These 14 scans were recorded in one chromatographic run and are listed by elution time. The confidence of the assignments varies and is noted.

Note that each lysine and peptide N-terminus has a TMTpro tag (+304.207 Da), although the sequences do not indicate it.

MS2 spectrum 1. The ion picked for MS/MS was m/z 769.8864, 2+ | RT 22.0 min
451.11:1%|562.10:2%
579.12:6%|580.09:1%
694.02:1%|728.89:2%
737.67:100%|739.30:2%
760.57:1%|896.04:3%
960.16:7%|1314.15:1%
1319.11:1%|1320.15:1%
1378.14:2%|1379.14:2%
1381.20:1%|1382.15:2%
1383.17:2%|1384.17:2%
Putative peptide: M[Dioxidation]M[Oxidation]TEDQK, uncertain, 40%
Ions assigned: 451.11 = y1, 579.12 = y2, 960.16 = b5, 562.10 = y2-NH3, 580.09 = y2 isotope

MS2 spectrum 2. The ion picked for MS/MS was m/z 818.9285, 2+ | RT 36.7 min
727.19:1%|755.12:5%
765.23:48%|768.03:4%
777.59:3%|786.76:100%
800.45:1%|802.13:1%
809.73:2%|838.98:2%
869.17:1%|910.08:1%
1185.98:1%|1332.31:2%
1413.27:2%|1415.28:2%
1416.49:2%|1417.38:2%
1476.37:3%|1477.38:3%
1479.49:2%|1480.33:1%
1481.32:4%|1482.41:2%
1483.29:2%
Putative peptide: GM[Dioxidation]GSVAAM[Oxidation]EK, outside chance, 25%
Ions assigned: 768.03 = b5

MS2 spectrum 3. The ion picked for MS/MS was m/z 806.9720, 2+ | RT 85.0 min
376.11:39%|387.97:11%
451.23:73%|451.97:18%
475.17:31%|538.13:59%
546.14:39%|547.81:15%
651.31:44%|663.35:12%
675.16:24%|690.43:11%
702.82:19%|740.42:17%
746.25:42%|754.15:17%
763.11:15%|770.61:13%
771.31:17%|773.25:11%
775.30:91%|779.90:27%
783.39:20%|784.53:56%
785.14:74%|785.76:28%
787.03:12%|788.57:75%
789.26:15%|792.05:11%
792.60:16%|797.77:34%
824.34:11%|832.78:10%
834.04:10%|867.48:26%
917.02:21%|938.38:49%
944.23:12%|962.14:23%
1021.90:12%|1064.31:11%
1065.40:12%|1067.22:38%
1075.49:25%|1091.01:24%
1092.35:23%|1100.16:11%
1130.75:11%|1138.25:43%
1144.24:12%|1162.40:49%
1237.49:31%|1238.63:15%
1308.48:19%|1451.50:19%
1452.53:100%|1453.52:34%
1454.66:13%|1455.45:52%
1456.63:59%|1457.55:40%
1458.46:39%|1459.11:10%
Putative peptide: AVAEASELSK, secure, 99%
Modified residues: only the fixed ones; Intensity explained: 35%
Ions assigned: 451.23 = y1, 538.13 = y2, 651.31 = y3, 938.38 = y6, 1067.22 = y7, 1138.25 = y8, 1237.49 = y9, 376.11 = b1, 475.17 = b2, 546.14 = b3, 675.16 = b4, 746.25 = b5, 1075.49 = b8, 1162.40 = b9, 944.23 = b7-H2O, 797.77 = parent-H2O(2+), 1238.63 = y9 isotope

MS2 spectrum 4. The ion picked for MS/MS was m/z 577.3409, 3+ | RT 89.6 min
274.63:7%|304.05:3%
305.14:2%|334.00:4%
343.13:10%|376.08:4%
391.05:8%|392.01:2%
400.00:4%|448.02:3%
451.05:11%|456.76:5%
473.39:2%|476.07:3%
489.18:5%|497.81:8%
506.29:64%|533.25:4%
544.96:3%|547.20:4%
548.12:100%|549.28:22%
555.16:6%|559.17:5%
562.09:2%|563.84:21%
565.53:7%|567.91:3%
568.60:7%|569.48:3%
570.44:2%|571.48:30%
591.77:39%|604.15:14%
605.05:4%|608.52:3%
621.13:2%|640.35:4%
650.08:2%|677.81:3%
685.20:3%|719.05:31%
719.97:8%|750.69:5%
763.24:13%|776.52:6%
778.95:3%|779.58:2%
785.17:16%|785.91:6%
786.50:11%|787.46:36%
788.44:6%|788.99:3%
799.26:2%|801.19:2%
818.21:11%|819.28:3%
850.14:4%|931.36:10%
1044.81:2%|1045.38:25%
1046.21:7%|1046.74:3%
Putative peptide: ALN[Deamidated]DVLNHPK, secure, 99%
Modified residues: deamidation on N3; Intensity explained: 66%
Ions assigned: 451.05 = y1, 548.12 = y2, 685.20 = y3, 343.13 = y3(2+), 799.26 = y4, 456.76 = y5(2+), 506.29 = y6(2+), 563.84 = y7(2+), 621.13 = y8(2+), 677.81 = y9(2+), 376.08 = b1, 489.18 = b2, 604.15 = b3, 719.05 = b4, 818.21 = b5, 931.36 = b6, 1045.38 = b7, 591.77 = b8(2+), 571.48 = parent-H2O(3+), 549.28 = y2 isotope, 605.05 = b3 isotope, 719.97 = b4 isotope, 819.28 = b5 isotope, 1046.21 = b7 isotope

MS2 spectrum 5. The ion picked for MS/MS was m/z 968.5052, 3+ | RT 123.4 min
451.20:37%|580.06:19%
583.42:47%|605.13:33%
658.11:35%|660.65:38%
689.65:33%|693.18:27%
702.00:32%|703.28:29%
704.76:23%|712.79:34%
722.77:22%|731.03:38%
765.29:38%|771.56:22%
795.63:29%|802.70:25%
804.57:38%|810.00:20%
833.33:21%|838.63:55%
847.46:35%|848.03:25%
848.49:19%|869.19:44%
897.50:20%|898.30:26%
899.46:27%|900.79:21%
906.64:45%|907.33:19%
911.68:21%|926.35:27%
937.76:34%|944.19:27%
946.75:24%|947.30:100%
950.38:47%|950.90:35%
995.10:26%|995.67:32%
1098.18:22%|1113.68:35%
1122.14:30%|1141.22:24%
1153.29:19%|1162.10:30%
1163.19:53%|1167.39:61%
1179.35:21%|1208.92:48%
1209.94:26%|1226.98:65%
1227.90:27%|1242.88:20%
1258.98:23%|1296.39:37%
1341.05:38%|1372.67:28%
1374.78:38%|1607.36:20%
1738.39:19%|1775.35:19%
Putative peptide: N[Deamidated]GTDSLVVAGTTGESPTLSTEEK as its M+1 isotope, uncertain, 60%
Ions assigned: 451.20 = y1, 897.50 = y5, 1208.92 = y8, 605.13 = y8(2+), 906.64 = y15(2+), 1163.19 = y20(2+), 693.18 = b4, 660.65 = b11(2+), 804.57 = b14(2+), 848.03 = b15(2+), 947.30 = b17(2+), 1162.10 = b21(2+), 1226.98 = b22(2+), 731.03 = b13-H2O(2+), 795.63 = b14-H2O(2+), 1153.29 = b21-H2O(2+), 1209.94 = y8 isotope

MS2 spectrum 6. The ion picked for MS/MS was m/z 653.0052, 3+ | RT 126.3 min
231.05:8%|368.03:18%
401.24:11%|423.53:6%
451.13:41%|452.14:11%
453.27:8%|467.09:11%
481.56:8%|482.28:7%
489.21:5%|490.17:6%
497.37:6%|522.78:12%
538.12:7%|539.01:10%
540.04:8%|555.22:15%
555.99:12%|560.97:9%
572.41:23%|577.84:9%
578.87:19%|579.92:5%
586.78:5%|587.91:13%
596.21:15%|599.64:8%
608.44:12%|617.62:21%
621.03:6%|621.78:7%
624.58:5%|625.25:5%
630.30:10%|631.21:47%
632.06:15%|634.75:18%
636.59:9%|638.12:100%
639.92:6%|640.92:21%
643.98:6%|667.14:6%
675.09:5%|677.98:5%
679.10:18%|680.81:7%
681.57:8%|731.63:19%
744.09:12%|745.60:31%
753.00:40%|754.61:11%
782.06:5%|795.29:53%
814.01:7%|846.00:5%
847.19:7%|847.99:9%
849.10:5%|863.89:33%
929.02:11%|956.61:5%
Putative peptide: AALAIGADGVM[Oxidation]AEVHPD, secure, 99%
Modified residues: oxidation on M11; Intensity explained: 33%
Ions assigned: 231.05 = y2, 368.03 = y3, 467.09 = y4, 596.21 = y5, 667.14 = y6, 578.87 = y11(2+), 631.21 = b4, 522.78 = b9(2+), 572.41 = b10(2+), 681.57 = b12(2+), 745.60 = b13(2+), 795.29 = b14(2+), 863.89 = b15(2+), 632.06 = b4 isotope

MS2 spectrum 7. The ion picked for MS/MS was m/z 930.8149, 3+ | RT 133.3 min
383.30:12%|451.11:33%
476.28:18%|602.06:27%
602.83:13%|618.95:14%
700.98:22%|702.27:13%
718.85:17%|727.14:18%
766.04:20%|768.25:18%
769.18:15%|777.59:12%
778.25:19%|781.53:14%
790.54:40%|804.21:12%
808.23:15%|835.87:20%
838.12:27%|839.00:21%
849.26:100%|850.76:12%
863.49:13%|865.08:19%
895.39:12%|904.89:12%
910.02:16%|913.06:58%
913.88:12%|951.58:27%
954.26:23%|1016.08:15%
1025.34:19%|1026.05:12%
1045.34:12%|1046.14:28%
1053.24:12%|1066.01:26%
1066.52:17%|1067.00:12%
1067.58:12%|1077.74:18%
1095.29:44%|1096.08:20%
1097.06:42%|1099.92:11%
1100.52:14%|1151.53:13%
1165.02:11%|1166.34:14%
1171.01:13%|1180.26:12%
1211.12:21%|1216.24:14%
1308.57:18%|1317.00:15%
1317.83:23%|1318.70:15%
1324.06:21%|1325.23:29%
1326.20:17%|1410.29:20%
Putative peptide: SQVFSTAADNQTAVDIHVLQGER, secure, 99%
Modified residues: only the fixed ones; Intensity explained: 29%
Ions assigned: 602.06 = y5, 700.98 = y6, 838.12 = y7, 1066.52 = y9, 790.54 = y14(2+), 766.04 = b4, 954.26 = b6, 1025.34 = b7, 1325.23 = b10, 727.14 = b11(2+), 777.59 = b12(2+), 1045.34 = b17(2+), 1095.29 = b18(2+), 1151.53 = b19(2+), 1308.57 = b22(2+), 618.95 = y11(2+) or b3, 1326.20 = b10 isotope

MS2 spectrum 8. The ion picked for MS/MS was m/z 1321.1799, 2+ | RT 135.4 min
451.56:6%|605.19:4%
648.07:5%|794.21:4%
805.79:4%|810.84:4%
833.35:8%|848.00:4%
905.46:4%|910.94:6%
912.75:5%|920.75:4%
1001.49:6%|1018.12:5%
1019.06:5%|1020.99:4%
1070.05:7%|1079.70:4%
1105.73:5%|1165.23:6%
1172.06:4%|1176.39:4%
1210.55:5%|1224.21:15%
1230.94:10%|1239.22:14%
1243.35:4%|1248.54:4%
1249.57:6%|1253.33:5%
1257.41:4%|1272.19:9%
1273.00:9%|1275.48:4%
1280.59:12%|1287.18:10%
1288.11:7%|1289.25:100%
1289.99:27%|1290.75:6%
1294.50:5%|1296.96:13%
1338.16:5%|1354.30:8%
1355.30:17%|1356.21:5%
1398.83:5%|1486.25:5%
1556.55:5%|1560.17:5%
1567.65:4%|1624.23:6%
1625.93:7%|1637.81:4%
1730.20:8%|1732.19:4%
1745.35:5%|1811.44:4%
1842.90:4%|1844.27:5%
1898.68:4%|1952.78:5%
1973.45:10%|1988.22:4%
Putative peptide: VVSNQSVGYDNFDIEAM[Oxidation]K as its M+1 isotope, outside chance, 35%
Ions assigned: 451.56 = y1, 1730.20 = b13

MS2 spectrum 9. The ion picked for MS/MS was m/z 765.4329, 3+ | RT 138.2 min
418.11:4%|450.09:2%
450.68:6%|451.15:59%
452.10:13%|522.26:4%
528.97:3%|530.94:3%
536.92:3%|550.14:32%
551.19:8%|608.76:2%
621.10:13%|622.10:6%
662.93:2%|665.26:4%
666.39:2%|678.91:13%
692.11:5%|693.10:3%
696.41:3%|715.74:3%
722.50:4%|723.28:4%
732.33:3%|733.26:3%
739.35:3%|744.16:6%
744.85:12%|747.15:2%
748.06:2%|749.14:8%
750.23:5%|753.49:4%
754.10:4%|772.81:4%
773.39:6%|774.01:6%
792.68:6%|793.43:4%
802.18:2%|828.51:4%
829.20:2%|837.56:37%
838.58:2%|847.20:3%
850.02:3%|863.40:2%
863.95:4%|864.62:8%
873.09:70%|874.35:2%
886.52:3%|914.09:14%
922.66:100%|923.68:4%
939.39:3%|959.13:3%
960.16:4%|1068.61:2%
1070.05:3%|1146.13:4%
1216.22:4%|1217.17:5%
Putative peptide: LAN[Deamidated]EILDAANNTGAAVK, favoured, 70%; LANEILDAANN[Deamidated]TGAAVK, outside chance, 15%; LANEILDAAN[Deamidated]NTGAAVK, outside chance, 5%
Too few site-determining ions to place the modification firmly.
Ions assigned (first sequence): 451.15 = y1, 550.14 = y2, 621.10 = y3, 692.11 = y4, 749.14 = y5, 418.11 = b1, 837.56 = b14(2+), 873.09 = b15(2+), 922.66 = b16(2+), 452.10 = y1 isotope, 551.19 = y2 isotope, 622.10 = y3 isotope, 693.10 = y4 isotope

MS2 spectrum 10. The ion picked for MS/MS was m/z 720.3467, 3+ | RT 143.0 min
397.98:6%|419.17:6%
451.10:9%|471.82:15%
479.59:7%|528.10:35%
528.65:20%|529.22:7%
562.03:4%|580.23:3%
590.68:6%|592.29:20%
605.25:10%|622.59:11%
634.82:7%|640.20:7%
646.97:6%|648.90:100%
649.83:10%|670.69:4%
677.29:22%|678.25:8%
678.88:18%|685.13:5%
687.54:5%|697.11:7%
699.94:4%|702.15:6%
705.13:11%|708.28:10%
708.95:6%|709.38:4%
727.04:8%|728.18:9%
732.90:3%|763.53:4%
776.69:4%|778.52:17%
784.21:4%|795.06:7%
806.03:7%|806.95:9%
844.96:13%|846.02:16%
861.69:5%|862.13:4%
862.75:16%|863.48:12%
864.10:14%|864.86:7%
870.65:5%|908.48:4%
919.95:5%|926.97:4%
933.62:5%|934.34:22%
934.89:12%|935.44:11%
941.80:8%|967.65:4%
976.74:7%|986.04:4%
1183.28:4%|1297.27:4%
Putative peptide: DVM[Oxidation]EFLQIGTNN[Deamidated]GDER, uncertain, 55%; DVM[Oxidation]EFLQIGTN[Deamidated]NGDER, outside chance, 25%
Too few site-determining ions to place the modification firmly.
From protein: Ribonucleoside-diphosphate reductase (2.9, B6V2M9); Species: Bacillus phage
Ions assigned (first sequence): 419.17 = y3, 705.13 = y6, 863.48 = y8, 870.65 = y15(2+), 471.82 = b5(2+), 528.10 = b6(2+), 592.29 = b7(2+), 648.90 = b8(2+), 677.29 = b9(2+), 728.18 = b10(2+)

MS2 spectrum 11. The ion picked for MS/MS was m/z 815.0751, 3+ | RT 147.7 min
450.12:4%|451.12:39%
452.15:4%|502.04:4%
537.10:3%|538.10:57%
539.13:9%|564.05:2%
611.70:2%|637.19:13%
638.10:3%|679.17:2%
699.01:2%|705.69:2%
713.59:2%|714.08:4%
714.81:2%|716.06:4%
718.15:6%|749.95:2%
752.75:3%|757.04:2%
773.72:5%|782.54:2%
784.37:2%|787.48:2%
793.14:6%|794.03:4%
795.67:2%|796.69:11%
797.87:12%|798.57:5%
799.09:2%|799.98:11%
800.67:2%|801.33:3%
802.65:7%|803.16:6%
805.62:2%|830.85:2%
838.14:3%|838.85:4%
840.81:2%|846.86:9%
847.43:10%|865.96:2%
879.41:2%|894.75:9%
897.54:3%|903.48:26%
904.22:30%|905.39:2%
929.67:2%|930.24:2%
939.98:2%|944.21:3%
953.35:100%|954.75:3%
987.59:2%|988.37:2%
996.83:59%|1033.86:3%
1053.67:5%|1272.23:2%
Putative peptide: TSAEM[Oxidation]VDW[Dioxidation]YEELVSK, favoured, 80%
Ions assigned: 451.12 = y1, 538.10 = y2, 637.19 = y3, 752.75 = y9(2+), 1272.23 = b8, 718.15 = b9(2+), 847.43 = b11(2+), 904.22 = b12(2+), 953.35 = b13(2+), 996.83 = b14(2+), 773.72 = b10-H2O(2+), 894.75 = b12-H2O(2+), 452.15 = y1 isotope, 539.13 = y2 isotope, 638.10 = y3 isotope

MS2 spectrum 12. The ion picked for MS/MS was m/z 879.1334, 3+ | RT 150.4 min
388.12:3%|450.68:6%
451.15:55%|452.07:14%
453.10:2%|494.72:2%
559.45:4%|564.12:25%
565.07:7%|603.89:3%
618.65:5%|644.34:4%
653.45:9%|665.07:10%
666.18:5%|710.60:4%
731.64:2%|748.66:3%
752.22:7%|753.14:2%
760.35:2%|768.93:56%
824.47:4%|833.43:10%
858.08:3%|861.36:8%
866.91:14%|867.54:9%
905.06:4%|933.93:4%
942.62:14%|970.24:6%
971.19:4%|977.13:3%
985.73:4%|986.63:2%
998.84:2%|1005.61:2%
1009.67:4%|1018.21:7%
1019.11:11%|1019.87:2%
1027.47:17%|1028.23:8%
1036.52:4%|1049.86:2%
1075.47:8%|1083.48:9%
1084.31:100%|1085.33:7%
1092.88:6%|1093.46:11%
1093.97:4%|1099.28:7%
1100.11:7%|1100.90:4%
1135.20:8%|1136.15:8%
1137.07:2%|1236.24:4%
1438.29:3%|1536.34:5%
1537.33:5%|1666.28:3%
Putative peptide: SIVTEATETSNVEW[Dioxidation]STLK, probable, 90%
Modified residues: dioxidation on W14; Intensity explained: 66%
Ions assigned: 451.15 = y1, 564.12 = y2, 665.07 = y3, 752.22 = y4, 970.24 = y5, 1099.28 = y6, 1135.20 = b8, 1236.24 = b9, 618.65 = b9(2+), 768.93 = b12(2+), 833.43 = b13(2+), 942.62 = b14(2+), 985.73 = b15(2+), 1036.52 = b16(2+), 1093.46 = b17(2+), 653.45 = b10-H2O(2+), 1027.47 = b16-H2O(2+), 1084.31 = b17-H2O(2+), 452.07 = y1 isotope, 565.07 = y2 isotope, 666.18 = y3 isotope, 753.14 = y4 isotope, 971.19 = y5 isotope

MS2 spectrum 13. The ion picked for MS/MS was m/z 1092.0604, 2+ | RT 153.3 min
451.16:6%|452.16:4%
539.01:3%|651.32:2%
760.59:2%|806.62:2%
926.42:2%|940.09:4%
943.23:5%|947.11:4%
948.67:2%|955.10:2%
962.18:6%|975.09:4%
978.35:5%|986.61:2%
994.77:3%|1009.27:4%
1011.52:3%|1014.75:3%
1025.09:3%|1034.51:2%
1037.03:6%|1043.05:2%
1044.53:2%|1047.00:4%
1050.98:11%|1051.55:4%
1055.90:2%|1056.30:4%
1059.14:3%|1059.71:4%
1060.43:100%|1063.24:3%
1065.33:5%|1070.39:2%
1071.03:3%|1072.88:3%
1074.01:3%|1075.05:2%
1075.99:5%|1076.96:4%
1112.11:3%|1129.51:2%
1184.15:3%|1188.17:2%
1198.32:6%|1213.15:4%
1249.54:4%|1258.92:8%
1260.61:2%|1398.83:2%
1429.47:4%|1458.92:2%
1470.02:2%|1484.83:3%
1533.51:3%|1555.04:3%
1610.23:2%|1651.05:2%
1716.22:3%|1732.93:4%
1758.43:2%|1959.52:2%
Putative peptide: M[Oxidation]SWSIADEYESLK, favoured, 75%
Ions assigned: 451.16 = y1, 651.32 = y3, 539.01 = b2, 1732.93 = b12, 926.42 = y5-NH3, 978.35 = b6-H2O

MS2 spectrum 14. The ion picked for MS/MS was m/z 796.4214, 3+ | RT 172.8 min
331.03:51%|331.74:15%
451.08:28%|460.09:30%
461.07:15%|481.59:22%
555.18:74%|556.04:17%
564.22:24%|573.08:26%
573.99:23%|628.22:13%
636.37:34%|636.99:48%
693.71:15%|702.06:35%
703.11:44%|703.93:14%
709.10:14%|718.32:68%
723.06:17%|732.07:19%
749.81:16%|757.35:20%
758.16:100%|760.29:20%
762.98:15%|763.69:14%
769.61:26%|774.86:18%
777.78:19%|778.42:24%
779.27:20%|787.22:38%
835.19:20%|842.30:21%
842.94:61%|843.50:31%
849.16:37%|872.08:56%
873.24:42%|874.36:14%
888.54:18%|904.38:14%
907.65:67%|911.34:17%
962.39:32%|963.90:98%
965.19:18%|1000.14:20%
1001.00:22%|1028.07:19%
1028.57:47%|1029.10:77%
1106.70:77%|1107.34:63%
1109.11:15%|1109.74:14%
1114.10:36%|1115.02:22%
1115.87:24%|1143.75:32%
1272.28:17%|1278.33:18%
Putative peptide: NISTEIFYNQGIELEGVR as its M+1 isotope, probable, 90%
Modified residues: only the fixed ones; Intensity explained: 43%; From protein: Gp2.31 (2.31, B6V2Z5); Species: Bacillus phage
Ions assigned: 331.03 = y3, 460.09 = y4, 573.08 = y5, 702.06 = y6, 872.08 = y8, 1000.14 = y9, 1114.10 = y10, 769.61 = y13(2+), 849.16 = b5, 962.39 = b6, 1272.28 = b8, 693.71 = b9(2+), 758.16 = b10(2+), 842.94 = b12(2+), 907.65 = b13(2+), 963.90 = b14(2+), 1028.57 = b15(2+), 1106.70 = b17(2+), 760.29 = y13-H2O(2+), 1115.02 = y10 isotope

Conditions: Sample species: Bacillus phage SPO1. Infected lysate plus ligand (200 µM) heated 48–58 °C; soluble fraction reduced, alkylated, precipitated, trypsin/LysC digested, TMTpro 16-plex labelled, pooled, high-pH fractionated (6); Orbitrap Eclipse with FAIMS, 180-min nanoLC, SPS-MS3 quantification. The enzyme used for digestion was trypsin. Mass spectrometer Orbitrap Eclipse, fragmentation CID. MS2 resolution: low (0.5 m/z tolerance).